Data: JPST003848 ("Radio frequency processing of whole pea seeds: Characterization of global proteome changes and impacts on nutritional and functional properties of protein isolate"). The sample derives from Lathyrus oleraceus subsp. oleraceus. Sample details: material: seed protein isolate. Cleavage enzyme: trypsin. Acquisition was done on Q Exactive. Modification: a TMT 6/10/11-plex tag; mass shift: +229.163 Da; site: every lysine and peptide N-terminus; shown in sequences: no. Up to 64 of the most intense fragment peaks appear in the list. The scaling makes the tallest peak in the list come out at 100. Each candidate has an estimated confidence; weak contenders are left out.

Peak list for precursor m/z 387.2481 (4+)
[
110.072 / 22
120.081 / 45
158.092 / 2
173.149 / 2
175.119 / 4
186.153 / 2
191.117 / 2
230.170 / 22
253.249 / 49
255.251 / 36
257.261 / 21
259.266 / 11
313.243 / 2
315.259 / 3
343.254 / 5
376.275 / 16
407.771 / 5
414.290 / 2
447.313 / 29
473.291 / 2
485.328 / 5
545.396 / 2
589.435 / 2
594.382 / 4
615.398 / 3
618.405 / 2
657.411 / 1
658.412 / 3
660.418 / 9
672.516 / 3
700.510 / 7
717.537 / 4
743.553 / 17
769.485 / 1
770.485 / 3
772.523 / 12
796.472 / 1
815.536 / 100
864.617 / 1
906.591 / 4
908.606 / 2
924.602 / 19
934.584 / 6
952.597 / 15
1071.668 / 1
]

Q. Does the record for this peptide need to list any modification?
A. No modifications to list.

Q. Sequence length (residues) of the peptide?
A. The peptide has 7 residues.

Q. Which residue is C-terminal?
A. Lysine, symbol K.

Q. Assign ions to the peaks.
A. b3 815.536 | immonium F 120.081 | y2 447.313 | intact tag 230.170 | immonium H 110.072 | a4 924.602 | y1 376.275 | b4 952.597 | b2 700.510 | b4-H2O 934.584 | b1 343.254 | y3 594.382 | a2 672.516 | a1 315.259 | internal KD 473.291

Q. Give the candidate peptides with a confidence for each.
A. IKDHFAK (confident, 99%)